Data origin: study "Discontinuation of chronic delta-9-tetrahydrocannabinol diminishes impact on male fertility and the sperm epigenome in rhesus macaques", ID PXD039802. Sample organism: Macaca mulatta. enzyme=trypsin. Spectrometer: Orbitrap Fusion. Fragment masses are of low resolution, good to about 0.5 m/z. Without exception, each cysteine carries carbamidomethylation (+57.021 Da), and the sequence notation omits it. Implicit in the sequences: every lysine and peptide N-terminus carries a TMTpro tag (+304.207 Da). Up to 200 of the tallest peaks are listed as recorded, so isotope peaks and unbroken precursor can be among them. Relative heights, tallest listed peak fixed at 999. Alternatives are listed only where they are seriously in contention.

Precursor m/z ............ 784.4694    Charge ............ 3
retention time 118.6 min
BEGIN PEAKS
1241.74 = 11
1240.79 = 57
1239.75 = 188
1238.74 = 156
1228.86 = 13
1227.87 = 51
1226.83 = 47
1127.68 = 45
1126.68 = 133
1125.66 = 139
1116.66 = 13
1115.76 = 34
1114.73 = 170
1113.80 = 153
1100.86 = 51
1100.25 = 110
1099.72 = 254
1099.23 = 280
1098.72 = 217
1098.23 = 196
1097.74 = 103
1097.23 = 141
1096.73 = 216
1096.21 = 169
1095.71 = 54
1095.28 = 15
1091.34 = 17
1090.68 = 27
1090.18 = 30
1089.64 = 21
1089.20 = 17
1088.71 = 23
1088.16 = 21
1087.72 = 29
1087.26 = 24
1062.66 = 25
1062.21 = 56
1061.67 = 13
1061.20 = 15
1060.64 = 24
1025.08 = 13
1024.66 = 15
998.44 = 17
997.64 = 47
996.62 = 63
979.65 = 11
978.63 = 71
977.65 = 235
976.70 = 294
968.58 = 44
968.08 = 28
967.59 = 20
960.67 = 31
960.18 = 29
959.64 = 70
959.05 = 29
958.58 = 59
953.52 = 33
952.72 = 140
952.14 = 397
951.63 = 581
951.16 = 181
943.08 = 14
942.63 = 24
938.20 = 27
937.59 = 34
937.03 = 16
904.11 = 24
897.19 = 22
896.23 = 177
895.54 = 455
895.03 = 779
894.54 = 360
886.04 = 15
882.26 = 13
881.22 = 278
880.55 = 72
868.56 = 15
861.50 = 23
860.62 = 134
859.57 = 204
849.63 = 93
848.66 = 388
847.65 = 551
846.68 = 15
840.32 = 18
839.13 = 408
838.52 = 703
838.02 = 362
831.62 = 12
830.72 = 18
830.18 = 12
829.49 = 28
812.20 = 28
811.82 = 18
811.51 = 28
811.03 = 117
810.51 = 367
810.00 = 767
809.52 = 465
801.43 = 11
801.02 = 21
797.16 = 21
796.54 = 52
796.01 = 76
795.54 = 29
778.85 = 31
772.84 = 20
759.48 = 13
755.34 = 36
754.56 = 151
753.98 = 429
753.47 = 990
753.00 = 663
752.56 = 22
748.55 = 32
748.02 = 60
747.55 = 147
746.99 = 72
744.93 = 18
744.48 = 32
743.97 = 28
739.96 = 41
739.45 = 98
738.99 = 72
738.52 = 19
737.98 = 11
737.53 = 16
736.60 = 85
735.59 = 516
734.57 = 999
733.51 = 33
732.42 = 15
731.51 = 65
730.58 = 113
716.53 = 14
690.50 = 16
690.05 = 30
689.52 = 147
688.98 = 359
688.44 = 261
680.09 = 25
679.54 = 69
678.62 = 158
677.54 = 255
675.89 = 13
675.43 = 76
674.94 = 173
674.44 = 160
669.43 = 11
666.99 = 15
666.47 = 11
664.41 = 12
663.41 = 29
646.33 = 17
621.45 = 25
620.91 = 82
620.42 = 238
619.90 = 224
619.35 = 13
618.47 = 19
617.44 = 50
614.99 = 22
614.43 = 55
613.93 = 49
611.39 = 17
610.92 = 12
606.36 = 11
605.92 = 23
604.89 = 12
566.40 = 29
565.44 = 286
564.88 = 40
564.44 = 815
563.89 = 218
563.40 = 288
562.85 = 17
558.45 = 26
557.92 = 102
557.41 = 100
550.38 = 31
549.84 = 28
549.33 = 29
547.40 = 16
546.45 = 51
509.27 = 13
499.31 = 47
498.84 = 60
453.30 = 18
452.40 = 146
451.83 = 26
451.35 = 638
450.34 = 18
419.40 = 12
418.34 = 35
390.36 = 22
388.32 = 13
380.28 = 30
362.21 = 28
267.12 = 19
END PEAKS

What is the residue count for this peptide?
Length: 15 residues.

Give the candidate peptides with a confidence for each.
LQAIEHELHELGLLK
Assignment confidence: firm, 99%

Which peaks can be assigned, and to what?
a1	390.36
b1	418.34
b1 13C	419.40
y1	451.35
y7(2+)	557.41
b7(2+)	563.40
y2	564.44
y8(2+)	613.93
b3	617.44
b3 13C	618.47
b8(2+)	619.90
y3	677.54
b9(2+)	688.44
b4	730.58
b4 13C	731.51
y4	734.57
y4 13C	735.59
y10(2+)	746.99
b10(2+)	753.00
b11(2+)	809.52
b12(2+)	838.02
y5	847.65
y5 13C	848.66
b5	859.57
b5 13C	860.62
b13(2+)	894.54
b14(2+)	951.16
y6	976.70
y6 13C	977.65
b6	996.62
b6 13C	997.64
y7-NH3	1096.73
y7	1113.80
b7	1125.66
y8	1226.83
b8	1238.74